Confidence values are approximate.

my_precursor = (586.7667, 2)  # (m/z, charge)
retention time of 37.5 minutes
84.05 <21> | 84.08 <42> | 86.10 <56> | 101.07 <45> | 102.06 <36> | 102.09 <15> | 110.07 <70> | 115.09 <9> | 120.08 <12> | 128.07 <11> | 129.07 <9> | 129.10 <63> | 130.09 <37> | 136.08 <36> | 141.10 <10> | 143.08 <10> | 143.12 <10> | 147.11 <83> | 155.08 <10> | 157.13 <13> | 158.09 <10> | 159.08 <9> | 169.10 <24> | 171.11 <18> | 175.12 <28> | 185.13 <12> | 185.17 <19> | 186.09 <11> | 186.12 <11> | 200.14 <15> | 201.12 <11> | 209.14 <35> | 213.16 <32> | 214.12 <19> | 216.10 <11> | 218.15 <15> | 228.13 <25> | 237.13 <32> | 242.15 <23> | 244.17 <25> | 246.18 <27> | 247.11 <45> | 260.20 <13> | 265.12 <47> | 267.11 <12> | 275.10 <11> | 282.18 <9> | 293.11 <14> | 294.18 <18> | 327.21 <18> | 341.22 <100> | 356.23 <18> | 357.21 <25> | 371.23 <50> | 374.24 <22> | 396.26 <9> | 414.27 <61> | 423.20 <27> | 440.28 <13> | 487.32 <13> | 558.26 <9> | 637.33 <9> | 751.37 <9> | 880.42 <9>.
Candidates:
  EYENTGNFAK (prob. 0.99)
Calculated monoisotopic mass: 1171.5146 Da
Matched intensity: 30%
Cleavages seen: 5 of 9
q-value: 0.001
Source protein: NAM-associated domain-containing protein (CELE_D2005.7, B3WFW4)
Location: 32-41
Protein's organism: Caenorhabditis elegans
Annotated peaks: {"84.05": "imm E-H2O", "84.08": "imm K-NH3", "102.06": "a1", "120.08": "imm F", "129.10": "y1-H2O", "130.09": "y1-NH3", "136.08": "imm Y", "147.11": "y1", "200.14": "y2-H2O", "201.12": "y2-NH3", "218.15": "y2", "265.12": "a2", "275.10": "b2-H2O", "293.11": "b2", "637.33": "y6", "751.37": "y7", "880.42": "y8"}

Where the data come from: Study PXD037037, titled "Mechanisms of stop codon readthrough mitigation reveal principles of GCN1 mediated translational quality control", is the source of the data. The study covers Caenorhabditis elegans and Homo sapiens. Peptides were produced with trypsin as the protease. Instrument: Q Exactive HF, HCD.